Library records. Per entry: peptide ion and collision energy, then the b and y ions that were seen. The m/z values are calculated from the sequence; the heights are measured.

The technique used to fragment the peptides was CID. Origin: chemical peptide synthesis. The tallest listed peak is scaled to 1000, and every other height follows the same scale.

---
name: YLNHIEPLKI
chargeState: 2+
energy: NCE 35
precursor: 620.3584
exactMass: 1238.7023
mz_array: [260.197,277.155,356.734,373.281,385.695,391.198,425.263,434.222,470.334,482.285,490.764,528.257,538.827,554.811,599.376,641.341,712.460,770.383,849.519,867.436,963.562,980.520,1108.615]
intensity_array: [170,70,50,20,40,30,60,40,470,320,60,120,40,610,220,200,120,710,150,40,270,1000,60]
assignment: ["y2","b2","y6 2+","y3","b6 2+","b3","y7 2+","b7 2+","y4","y8 2+","b8 2+","b4","y9 2+","b9 2+","y5","b5","y6","b6","y7","b7","y8","b8","b9"]

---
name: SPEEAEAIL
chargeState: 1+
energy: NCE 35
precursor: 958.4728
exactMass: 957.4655
mz_array: [443.177,514.214,643.257,714.294,827.378]
intensity_array: [10,30,80,340,1000]
assignment: ["b4","b5","b6","b7","b8"]

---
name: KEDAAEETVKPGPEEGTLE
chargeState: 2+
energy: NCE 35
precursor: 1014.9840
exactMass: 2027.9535
mz_array: [373.172,515.246,548.256,599.801,644.289,773.331,774.352,805.881,828.902,831.373,834.392,874.379,884.915,928.426,941.457,950.937,973.447,1056.521,1101.542,1155.589,1198.595,1255.616,1256.637,1385.679,1481.712,1514.722,1585.759,1610.754,1656.796,1771.823,1900.866]
intensity_array: [30,40,20,20,80,120,80,90,10,50,40,80,80,1000,290,60,590,400,520,90,10,30,180,130,60,70,50,10,90,40,10]
assignment: ["b3","b5","y5","b11 2+","b6","b7","y7","b15 2+","y16 2+","y8","b16 2+","b8","b17 2+","y9","b18 2+","y18 2+","b9","y10","b10","y11","b11","b12","y12","y13","b14","y14","y15","b15","y16","y17","y18"]